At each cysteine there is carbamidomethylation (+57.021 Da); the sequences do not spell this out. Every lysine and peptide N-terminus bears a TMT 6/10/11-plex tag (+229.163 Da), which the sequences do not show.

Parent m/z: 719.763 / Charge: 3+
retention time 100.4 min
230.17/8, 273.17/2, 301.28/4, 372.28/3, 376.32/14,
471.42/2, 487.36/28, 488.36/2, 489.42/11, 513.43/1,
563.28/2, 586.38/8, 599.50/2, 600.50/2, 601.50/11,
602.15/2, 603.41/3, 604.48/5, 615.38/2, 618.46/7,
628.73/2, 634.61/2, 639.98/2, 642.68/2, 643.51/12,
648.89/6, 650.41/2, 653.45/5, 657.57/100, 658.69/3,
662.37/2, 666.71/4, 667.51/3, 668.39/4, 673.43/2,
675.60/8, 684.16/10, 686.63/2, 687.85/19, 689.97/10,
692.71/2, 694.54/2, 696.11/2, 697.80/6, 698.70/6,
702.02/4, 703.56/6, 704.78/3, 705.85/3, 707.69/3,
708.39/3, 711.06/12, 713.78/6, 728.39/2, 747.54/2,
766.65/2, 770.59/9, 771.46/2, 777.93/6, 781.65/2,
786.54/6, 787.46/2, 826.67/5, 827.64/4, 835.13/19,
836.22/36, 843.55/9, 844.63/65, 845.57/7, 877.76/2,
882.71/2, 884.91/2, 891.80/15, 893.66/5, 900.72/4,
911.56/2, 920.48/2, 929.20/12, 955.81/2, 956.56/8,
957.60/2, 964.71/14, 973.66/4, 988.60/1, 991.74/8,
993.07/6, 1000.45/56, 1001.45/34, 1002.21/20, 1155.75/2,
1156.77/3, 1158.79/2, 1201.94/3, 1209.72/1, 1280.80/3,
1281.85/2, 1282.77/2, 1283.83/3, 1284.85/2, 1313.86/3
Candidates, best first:
1. AADVEQLKPEEIK: secure, 99%
Elemental formula: C88[13C]12H168N19[15N]3O29; Calculated monoisotopic mass: 2156.2661 Da; Bonds covered: 11 of 12; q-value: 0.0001; Protein: Midasin (MDN1, Q9NU22); Taxon: Homo sapiens; Observed mass: 2156.267 Da; Residues the ladder does not order: E5-Q6
Assignments: b1+ = 301.28 | b2+ = 372.28 | y1+ = 376.32 | b3+ = 487.36 | b3+ isotope = 488.36 | y2+ = 489.42 | b4+ = 586.38 | y6++ = 601.50 | y3+ = 618.46 | b8++ = 657.57 | y4+ = 747.54 | b10++ = 770.59 | y9++ = 786.54 | b11++ = 835.13 | y10++ = 836.22 | b6+ = 843.55 | y5+ = 844.63 | y5+ isotope = 845.57 | b12++ = 891.80 | y11++ = 893.66 | y12++ = 929.20 | b7+ = 956.56 | b7+ isotope = 957.60 | y6+ = 1201.94 | b8+ = 1313.86

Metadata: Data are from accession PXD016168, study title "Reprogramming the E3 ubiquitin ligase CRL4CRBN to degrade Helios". Sample source (organism): Homo sapiens. The sample: run type: fraction series; strain: Jurkat; material: cells; health: T-cell acute lymphoblastic leukemia cell line; time: 4 hours; tmt channels: vehicle (DMSO) x3, ALV1 1 µM, ALV2 1 µM; fraction: 19. The peptides come from proteins digested with trypsin. The peptide ions were fragmented by CID; the mass spectrometer was Orbitrap Fusion Lumos. Expect fragment mass errors of up to 0.5 m/z.